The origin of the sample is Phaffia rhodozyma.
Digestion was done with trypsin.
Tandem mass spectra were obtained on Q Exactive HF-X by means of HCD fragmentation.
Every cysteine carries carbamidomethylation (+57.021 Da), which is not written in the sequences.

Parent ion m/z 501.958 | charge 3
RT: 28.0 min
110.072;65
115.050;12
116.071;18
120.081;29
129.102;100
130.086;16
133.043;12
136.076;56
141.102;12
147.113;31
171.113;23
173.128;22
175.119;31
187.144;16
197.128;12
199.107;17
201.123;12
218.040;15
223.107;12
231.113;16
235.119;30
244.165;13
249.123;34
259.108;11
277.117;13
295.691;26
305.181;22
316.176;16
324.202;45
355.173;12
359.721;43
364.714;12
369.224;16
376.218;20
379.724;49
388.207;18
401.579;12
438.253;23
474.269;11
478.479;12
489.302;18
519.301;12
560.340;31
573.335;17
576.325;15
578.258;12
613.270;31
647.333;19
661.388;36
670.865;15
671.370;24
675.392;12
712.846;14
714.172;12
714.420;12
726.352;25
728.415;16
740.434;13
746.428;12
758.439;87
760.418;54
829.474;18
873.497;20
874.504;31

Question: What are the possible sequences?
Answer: HPVK[+114.0429]VAPTALASAK
Certainty: 99%
Lower-ranked matches: none

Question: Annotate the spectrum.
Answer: 147.113 [y1] | 305.181 [y3] | 376.218 [y4] | 489.302 [y5] | 560.340 [y6] | 661.388 [y7] | 758.439 [y8] | 379.724 [y8²⁺] | 829.474 [y9] | 235.119 [b2] | 576.325 [b4] | 675.392 [b5] | 746.428 [b6] | 129.102 [y1-H2O] | 130.086 [y1-NH3] | 201.123 [y2-NH3] | 740.434 [y8-H2O] | 316.176 [b3-H2O] | 728.415 [b6-H2O] | 364.714 [b6-H2O²⁺] | 670.865 [b13-NH3²⁺] | 110.072 [H immonium]

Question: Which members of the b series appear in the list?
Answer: b2, b4, b5 and b6.

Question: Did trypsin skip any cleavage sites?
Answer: None.